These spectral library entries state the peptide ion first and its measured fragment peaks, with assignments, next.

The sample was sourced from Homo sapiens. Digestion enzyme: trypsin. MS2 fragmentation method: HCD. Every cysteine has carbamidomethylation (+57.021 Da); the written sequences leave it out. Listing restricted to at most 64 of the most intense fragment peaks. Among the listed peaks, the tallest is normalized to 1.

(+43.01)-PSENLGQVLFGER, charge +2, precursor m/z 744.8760
120.081;0.04 immonium F,
129.102;0.06,
136.076;0.04,
141.066;0.16 b1,
147.113;0.05,
157.097;0.08,
159.092;0.06,
175.119;0.29 y1,
185.092;0.05,
185.165;0.08,
186.087;0.04 internal-GQ,
200.103;0.05 a2,
200.139;0.04 internal-NL-CO,
210.087;0.25 b2-H2O,
228.097;0.16 b2,
228.134;0.05 internal-NL,
229.118;0.05,
244.093;0.05 internal-EN,
270.180;0.04,
285.156;0.06 internal-NLG,
288.203;0.07,
296.124;0.05,
299.172;0.04 internal-LGQ,
311.135;0.07,
322.188;0.04,
331.125;0.07 internal-SEN,
334.140;0.04 internal-FGE,
339.129;0.22 b3-H2O,
344.157;0.05 y3-NH3,
357.140;0.12 b3,
361.182;0.26 y3,
410.167;0.10,
413.214;0.04 internal-NLGQ,
424.255;0.04,
428.178;0.09,
453.173;0.21 b4-H2O,
471.183;0.15 b4,
491.225;0.06 y4-NH3,
508.251;0.26 y4,
541.262;0.11,
584.268;0.15 b5,
621.335;0.33 y5,
684.271;0.06,
702.326;0.05,
702.396;0.05 y6-H2O,
720.404;0.26 y6,
793.388;0.06,
831.439;0.04 y7-NH3,
848.466;0.11 y7,
868.425;0.04,
888.461;0.07 y8-NH3,
905.483;1.00 y8,
1018.568;0.26 y9,
1040.533;0.05,
1115.595;0.05,
1127.573;0.04,
1132.611;0.38 y10,
1244.646;0.07,
1261.653;0.08 y11,
1331.658;0.08 y12-NH3,
1341.664;0.05,
1348.689;0.15 y12,
1358.691;0.04,
1359.669;0.05
Conf.: almost certain, 99%

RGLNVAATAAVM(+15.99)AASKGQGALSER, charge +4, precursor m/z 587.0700
120.082;0.15,
129.103;0.23,
136.076;0.67,
175.120;0.17 y1,
201.124;0.18 internal-LS,
219.150;0.09,
233.093;0.06,
255.019;0.06,
261.088;0.07,
274.014;0.07,
278.114;0.44,
284.010;0.10,
288.204;0.18,
306.186;0.08 b6++,
383.225;0.32 b8-H2O++,
391.195;0.07 y3,
392.227;0.16 b8++,
418.744;0.42 b9-H2O++,
427.748;0.09 b9++,
441.177;0.14,
441.258;0.15 b4,
463.267;0.06 b10++,
473.245;0.06,
488.288;0.34,
504.275;0.07 y4,
509.240;0.07,
516.780;0.06 y10++,
540.329;0.42 b5,
552.295;0.24 y11++,
559.319;0.36,
564.257;0.08,
577.311;0.07 b12-H2O++,
611.363;0.22 b6,
620.327;0.45,
629.331;0.24 y13-CH4SO++,
632.338;0.22 y6,
646.353;1.00,
661.331;0.62 y13++,
679.365;0.08,
682.399;0.21 b7,
710.865;0.16 y14++,
711.370;0.25 y22+++,
714.380;0.07,
733.412;0.24,
746.383;0.36 y15++,
749.906;0.08 y16-CH4SO++,
759.436;0.08,
765.432;0.09 b8-H2O,
779.413;0.07,
779.914;0.08,
781.908;0.15 y16++,
817.418;0.24 y8,
832.431;0.07 y17++,
834.374;0.08,
835.366;0.16,
854.488;0.18 b9,
867.945;0.19 y18++,
896.476;0.43,
925.524;0.29 b10,
997.423;0.31,
1010.521;0.19,
1024.599;0.06 b11,
1032.548;0.07 y10,
1060.445;0.07
Conf.: highly likely, 90%